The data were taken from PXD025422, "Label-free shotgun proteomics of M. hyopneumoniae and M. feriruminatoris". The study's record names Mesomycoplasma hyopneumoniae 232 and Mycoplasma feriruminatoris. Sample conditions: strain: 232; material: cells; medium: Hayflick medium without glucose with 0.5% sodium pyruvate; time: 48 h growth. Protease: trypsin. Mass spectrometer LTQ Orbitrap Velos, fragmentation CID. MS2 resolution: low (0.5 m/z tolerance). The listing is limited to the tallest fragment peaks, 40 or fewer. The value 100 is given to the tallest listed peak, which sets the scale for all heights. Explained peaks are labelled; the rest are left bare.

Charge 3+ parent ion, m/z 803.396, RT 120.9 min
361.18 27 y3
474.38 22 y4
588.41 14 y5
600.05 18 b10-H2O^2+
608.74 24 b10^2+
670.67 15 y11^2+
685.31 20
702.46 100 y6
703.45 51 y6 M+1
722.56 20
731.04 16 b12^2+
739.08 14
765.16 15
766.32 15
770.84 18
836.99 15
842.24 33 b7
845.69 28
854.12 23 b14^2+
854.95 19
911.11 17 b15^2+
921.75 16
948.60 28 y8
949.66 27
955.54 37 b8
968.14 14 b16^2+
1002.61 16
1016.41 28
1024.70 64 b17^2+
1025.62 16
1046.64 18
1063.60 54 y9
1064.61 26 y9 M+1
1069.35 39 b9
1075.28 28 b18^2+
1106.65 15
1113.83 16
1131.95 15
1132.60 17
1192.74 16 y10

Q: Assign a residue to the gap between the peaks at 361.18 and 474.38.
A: A residue mass of 113.08, that of leucine or isoleucine (L/I), matches the observed gap of 113.20.

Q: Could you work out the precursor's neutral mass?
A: It is 2407.166 Da, since (m/z − 1.00728) × 3 gives that value.

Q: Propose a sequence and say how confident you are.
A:
1. KDNSSYFLNFEDFVNNLTLK - near certain

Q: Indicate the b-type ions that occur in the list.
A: b7, b8, b9, b10, b12, b14, b15, b16, b17 and b18.